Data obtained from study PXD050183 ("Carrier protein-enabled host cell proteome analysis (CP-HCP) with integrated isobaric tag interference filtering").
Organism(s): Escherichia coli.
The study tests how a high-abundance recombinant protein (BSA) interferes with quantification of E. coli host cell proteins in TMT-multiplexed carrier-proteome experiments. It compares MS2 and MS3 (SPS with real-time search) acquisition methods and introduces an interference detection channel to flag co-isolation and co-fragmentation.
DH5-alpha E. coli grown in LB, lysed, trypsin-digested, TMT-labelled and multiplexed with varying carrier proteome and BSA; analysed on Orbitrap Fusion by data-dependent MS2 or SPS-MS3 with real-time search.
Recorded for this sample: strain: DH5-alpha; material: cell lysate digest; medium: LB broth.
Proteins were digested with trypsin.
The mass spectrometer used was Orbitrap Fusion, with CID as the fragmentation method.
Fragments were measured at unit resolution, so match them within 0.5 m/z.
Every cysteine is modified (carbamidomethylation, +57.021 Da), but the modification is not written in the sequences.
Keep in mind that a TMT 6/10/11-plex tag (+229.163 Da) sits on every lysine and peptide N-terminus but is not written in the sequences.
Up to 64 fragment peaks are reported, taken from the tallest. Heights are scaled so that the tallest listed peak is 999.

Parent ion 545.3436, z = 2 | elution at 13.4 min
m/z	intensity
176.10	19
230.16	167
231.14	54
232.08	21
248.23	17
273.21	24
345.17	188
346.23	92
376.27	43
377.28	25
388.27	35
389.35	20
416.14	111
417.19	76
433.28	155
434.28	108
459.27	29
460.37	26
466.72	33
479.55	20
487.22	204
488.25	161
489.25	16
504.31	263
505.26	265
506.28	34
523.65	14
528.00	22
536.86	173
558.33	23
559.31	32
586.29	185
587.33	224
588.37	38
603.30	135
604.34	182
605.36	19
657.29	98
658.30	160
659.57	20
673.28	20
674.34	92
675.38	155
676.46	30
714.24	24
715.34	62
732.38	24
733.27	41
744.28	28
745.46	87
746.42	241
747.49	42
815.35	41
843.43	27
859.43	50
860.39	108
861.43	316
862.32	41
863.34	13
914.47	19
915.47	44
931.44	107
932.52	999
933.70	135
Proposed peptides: {"DAAVAGK": 0.99}
Modifications: only the fixed ones; Monoisotopic mass: 1088.6596 Da; Intensity explained: 27%; Bond coverage: 6 of 6; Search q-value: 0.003; Protein match: Elongation factor Ts (tsf, P0A6P3); Position in protein: 98-104; Protein's organism: Escherichia coli; Residues whose order the peaks leave open: none
Fragment matches:
* 504.31 = y3
* 487.22 = b3
* 345.17 = b1
* 586.29 = b4
* 433.28 = y2
* 603.30 = y4
* 416.14 = b2
* 657.29 = b5
* 674.34 = y5
* 745.46 = y6
* 376.27 = y1
* 388.27 = a2
* 459.27 = a3
* 714.24 = b6
* 558.33 = a4